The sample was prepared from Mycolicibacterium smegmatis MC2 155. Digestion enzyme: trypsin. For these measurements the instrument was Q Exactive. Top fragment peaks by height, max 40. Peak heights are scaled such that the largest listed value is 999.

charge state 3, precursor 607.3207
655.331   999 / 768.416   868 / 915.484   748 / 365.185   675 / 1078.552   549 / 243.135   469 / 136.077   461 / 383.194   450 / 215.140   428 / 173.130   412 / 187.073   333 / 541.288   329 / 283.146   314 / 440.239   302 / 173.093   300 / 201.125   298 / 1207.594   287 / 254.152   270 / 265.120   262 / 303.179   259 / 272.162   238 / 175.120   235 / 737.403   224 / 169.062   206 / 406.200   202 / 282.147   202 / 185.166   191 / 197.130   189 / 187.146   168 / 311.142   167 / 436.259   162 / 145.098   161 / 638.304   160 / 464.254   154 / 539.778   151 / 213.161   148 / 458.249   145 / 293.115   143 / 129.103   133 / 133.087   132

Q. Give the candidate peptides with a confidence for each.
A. EGLTVLEYFINTHGAR [high]

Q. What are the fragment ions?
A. y1 at 175.12; y3 at 303.18; y4 at 440.24; y5 at 541.29; y6 at 655.33; y7 at 768.42; y8 at 915.48; y8++ at 458.25; y9 at 1078.55; y9++ at 539.78; y10 at 1207.59; b2 at 187.07; y6-NH3 at 638.30; b2-H2O at 169.06; b3-H2O at 282.15; b4-H2O at 383.19; a3 at 272.16; int TV-CO at 173.13; int VL-CO at 185.17; int LT-CO at 187.15; int LT-H2O at 197.13; int TV at 201.13; int VL at 213.16; int LT at 215.14; int LE at 243.14; int EY-CO at 265.12; int YF-CO at 283.15; int EY at 293.12; int YF at 311.14; int LEY at 406.20; immonium Y at 136.08

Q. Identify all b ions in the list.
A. b2.

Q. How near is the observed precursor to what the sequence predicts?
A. By calculation the m/z is 607.3161, which means an error of +7.6 ppm.

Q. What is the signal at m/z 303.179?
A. The m/z 303.179 peak is y3, meaning the last 3 residues (GAR), charge 1+.